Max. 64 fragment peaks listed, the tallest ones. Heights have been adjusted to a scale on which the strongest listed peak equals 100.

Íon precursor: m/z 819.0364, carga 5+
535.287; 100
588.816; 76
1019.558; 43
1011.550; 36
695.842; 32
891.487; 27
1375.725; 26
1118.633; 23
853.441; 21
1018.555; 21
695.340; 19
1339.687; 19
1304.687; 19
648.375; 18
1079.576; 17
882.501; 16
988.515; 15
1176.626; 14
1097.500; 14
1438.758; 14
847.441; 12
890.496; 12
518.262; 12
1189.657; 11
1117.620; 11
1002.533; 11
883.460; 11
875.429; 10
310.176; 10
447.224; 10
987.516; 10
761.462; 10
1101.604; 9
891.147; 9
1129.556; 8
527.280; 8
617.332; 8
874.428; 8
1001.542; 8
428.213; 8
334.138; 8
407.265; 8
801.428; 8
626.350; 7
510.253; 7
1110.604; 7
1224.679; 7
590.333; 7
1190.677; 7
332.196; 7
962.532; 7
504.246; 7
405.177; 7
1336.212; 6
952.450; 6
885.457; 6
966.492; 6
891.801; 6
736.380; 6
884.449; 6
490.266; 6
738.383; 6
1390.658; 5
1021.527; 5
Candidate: TEGSSLRDLLHSGPGKLPQTPLDTGIPFPPVFSTSSAGVK (uncertain, 60%)
Precursor neutral mass: 4090.146 Da
Annotated peaks:
535.287; 100 [n/a]
588.816; 76 [y12(2+)]
1019.558; 43 [n/a]
1011.550; 36 [n/a]
695.842; 32 [n/a]
891.487; 27 [b26(3+) 13C]
1375.725; 26 [b27-18(2+)]
1118.633; 23 [n/a]
853.441; 21 [b25(3+)]
1018.555; 21 [n/a]
695.340; 19 [n/a]
1339.687; 19 [n/a]
1304.687; 19 [n/a]
648.375; 18 [n/a]
1079.576; 17 [y11]
882.501; 16 [n/a]
988.515; 15 [n/a]
1176.626; 14 [y12]
1097.500; 14 [n/a]
1438.758; 14 [n/a]
847.441; 12 [n/a]
890.496; 12 [n/a]
518.262; 12 [n/a]
1189.657; 11 [n/a]
1117.620; 11 [n/a]
1002.533; 11 [n/a]
883.460; 11 [y9]
875.429; 10 [n/a]
310.176; 10 [n/a]
447.224; 10 [n/a]
987.516; 10 [b19(2+)]
761.462; 10 [n/a]
1101.604; 9 [n/a]
891.147; 9 [b26(3+)]
1129.556; 8 [n/a]
527.280; 8 [n/a]
617.332; 8 [n/a]
874.428; 8 [n/a]
1001.542; 8 [n/a]
428.213; 8 [n/a]
334.138; 8 [n/a]
407.265; 8 [n/a]
801.428; 8 [n/a]
626.350; 7 [n/a]
510.253; 7 [n/a]
1110.604; 7 [n/a]
1224.679; 7 [n/a]
590.333; 7 [n/a]
1190.677; 7 [n/a]
332.196; 7 [n/a]
962.532; 7 [n/a]
504.246; 7 [n/a]
405.177; 7 [n/a]
1336.212; 6 [b26(2+)]
952.450; 6 [n/a]
885.457; 6 [n/a]
966.492; 6 [n/a]
891.801; 6 [n/a]
736.380; 6 [y8]
884.449; 6 [n/a]
490.266; 6 [n/a]
738.383; 6 [n/a]
1390.658; 5 [n/a]
1021.527; 5 [n/a]
Probably mixed in: M[Oxidation]KEIAEAYLGYPVTNAVITVPAYFNDSQR/4 at m/z 819.91, with b3 at 405.177 | b4 at 518.262 | b8 at 952.450 | y9 at 1097.500

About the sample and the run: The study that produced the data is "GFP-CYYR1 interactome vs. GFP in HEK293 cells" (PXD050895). Sample: Homo sapiens. The study asks which proteins interact with the previously uncharacterised protein CYYR1. HEK293 cells were transfected with GFP-CYYR1 or GFP alone, and lysates were purified on GFP-Trap resin and compared by label-free quantitative proteomics, with five biological replicates per condition. Conditions of this sample: strain: HEK293; material: cell lysate; extract: GFP-Trap affinity pull-down. Protein digestion was performed with trypsin. Peptides were fragmented with HCD and the spectra were recorded on Q Exactive HF-X.